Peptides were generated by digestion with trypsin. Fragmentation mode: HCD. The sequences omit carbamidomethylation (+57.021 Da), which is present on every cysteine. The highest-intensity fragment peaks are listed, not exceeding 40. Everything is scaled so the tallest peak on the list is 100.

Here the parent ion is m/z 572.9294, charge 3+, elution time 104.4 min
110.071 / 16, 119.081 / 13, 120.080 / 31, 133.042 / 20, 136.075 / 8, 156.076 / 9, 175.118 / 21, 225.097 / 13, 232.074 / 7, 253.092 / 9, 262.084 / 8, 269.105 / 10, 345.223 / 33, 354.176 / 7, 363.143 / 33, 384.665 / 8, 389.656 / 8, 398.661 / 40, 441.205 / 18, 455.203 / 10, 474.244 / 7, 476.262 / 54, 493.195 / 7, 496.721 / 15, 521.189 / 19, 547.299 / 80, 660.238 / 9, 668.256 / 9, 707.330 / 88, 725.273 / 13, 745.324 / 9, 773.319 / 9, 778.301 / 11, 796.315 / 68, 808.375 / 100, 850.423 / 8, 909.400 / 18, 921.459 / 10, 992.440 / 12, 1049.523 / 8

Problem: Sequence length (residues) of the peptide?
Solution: Number of residues: 15.

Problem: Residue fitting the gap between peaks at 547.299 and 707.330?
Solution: The gap amounts to 160.031; the matching residue is cysteine (C) with carbamidomethylation at residue mass 160.031.

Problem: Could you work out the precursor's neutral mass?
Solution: (m/z − 1.00728) × 3 = 1715.766 Da.

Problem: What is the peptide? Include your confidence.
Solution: N[Deamidated]HMHFGAITCAMGIR
Estimated probability: 99%

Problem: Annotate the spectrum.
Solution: [(175.118, "y1"), (345.223, "y3"), (476.262, "y4"), (547.299, "y5"), (707.330, "y6"), (808.375, "y7"), (921.459, "y8"), (1049.523, "y10"), (253.092, "b2"), (521.189, "b4"), (668.256, "b5"), (725.273, "b6"), (363.143, "b6++"), (796.315, "b7"), (398.661, "b7++"), (909.400, "b8"), (455.203, "b8++"), (778.301, "b7-H2O"), (389.656, "b7-H2O++"), (992.440, "b9-H2O"), (496.721, "b9-H2O++"), (225.097, "a2"), (493.195, "a4"), (232.074, "int. CA"), (262.084, "int. TC"), (269.105, "int. HM"), (110.071, "immonium H"), (120.080, "immonium F"), (133.042, "immonium C(cam)")]